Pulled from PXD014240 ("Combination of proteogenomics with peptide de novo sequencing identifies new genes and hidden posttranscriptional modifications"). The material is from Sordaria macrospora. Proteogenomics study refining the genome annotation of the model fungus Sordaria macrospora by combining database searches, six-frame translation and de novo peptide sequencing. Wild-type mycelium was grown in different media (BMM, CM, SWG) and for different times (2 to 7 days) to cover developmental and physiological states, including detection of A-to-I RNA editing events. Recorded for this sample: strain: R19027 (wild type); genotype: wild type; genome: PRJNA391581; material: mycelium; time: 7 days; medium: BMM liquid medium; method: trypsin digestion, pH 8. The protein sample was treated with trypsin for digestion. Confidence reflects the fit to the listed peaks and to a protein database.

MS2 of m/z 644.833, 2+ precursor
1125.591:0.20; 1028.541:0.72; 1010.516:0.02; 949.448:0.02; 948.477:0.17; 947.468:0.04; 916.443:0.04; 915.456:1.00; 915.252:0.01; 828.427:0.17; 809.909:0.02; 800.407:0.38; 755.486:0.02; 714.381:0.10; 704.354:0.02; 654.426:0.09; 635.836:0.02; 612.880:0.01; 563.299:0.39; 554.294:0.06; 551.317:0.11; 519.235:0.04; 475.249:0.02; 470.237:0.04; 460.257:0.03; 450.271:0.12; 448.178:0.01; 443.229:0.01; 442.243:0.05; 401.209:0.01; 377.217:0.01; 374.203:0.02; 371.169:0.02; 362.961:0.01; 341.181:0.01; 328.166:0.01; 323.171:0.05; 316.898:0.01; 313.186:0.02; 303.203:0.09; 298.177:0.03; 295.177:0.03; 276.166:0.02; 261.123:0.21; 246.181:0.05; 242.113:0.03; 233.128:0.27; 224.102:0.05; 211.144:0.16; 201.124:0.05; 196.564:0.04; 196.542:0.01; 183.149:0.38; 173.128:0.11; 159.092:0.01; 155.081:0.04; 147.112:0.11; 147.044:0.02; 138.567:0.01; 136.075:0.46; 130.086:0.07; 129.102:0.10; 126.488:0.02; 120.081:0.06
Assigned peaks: y1 147.112, y2 246.181, y3 303.203, y4 450.271, y5 551.317, y5^2 276.166, y6 714.381, y7 828.427, y8 915.456, y9 1028.541, y10 1125.591, y10^2 563.299, b2 261.123, b3 374.203, y1-H2O 129.102, y1-NH3 130.086, y10-H2O^2 554.294, b4-H2O 443.229, a2 233.128, int. LS-CO 173.128, int. PL-CO 183.149, int. LS 201.124, int. PL 211.144, int. PLS 298.177, imm. F 120.081, imm. Y 136.075
First choice: YPLSNYTFGVK (99%)
Formula: C62H89N13O17; Theoretical neutral mass: 1287.6499 Da; Explained intensity: 77%; Protein's organism: Sordaria macrospora; Precursor neutral mass: 1287.651 Da; Stretches of unproven order: none